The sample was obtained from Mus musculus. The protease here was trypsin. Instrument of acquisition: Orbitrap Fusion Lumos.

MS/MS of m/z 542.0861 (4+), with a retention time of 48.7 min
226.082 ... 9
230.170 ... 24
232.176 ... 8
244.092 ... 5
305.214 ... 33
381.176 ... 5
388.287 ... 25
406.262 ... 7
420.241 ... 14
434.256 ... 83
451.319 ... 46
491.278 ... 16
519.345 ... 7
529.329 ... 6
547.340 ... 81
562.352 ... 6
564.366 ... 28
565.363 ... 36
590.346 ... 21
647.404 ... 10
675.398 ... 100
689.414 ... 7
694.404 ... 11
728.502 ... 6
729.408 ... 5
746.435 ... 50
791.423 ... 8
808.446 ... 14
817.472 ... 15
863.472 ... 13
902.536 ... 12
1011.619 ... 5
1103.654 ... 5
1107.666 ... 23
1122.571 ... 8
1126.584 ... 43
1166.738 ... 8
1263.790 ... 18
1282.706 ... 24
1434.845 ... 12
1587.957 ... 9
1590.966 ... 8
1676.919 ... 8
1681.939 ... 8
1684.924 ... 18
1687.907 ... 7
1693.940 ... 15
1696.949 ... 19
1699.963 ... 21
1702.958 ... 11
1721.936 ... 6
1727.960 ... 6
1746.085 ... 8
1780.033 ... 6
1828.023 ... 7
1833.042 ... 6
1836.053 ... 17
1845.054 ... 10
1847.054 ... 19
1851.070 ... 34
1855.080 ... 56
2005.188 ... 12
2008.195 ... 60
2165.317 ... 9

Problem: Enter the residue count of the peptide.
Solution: Residues: 12.

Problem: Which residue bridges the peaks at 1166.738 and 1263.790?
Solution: gap=97.052; residue=proline (P); residue mass=97.053

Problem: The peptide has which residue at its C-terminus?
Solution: Residue: lysine (K).

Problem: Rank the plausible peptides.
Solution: [+304.2071]-DAVVGRPPADK[+304.2071]K[+304.2071]
Match confidence: 99%

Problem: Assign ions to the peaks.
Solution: b5 = 746.44; y1 = 451.32; intact tag = 305.21; b10 = 1282.71; b3 = 590.35; y6 = 1263.79; b2 = 491.28; b1 = 420.24; b6 = 902.54; parent = 2165.32; y5 = 1166.74; y11 = 1746.09; b4 = 689.41; a3 = 562.35

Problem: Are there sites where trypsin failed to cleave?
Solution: Missed cleavages: 1; C-terminal to K11.

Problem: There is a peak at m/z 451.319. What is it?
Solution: m/z 451.319 is due to y1, that is, the last residue (K), charge 1+.